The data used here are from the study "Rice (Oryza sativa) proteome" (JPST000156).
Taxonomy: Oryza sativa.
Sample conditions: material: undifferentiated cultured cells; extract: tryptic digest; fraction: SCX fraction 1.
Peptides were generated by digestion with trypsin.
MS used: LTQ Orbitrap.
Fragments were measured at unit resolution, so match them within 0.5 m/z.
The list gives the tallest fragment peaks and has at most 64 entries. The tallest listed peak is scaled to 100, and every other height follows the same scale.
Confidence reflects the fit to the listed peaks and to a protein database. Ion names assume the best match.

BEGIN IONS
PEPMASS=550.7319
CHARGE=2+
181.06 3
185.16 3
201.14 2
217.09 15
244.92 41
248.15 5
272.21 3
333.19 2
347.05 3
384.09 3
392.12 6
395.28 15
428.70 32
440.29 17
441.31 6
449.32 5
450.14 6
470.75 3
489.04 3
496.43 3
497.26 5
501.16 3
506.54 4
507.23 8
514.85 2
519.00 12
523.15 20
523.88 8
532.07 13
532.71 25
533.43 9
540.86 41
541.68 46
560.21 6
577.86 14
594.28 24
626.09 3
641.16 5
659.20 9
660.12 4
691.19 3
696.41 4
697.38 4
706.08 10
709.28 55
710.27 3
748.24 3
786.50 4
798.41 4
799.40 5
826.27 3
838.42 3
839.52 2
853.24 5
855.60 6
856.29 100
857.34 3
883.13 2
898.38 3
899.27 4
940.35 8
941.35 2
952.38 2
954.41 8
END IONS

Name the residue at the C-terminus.
Residue: lysine (K).

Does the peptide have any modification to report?
Yes, the peptide is modified: oxidation on M7.

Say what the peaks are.
248.15	y2 +TK
395.28	y3 +M[Oxidation]
523.15	y4 +Q
594.28	y5 +A
709.28	y6 +D
856.29	y7 +F
428.70	y7²⁺
244.92	b2 +DE
392.12	b3 +F
507.23	b4 +D
706.08	b6 +AQ
853.24	b7 +M[Oxidation]
954.41	b8 +T
691.19	y6-H2O
838.42	y7-H2O
489.04	b4-H2O
560.21	b5-H2O
217.09	a2
541.68	p-H2O²⁺
710.27	y6+i
857.34	y7+i

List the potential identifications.
DEFDAQM[Oxidation]TK
Confidence: confident

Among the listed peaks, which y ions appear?
y2, y3, y4, y5, y6 and y7.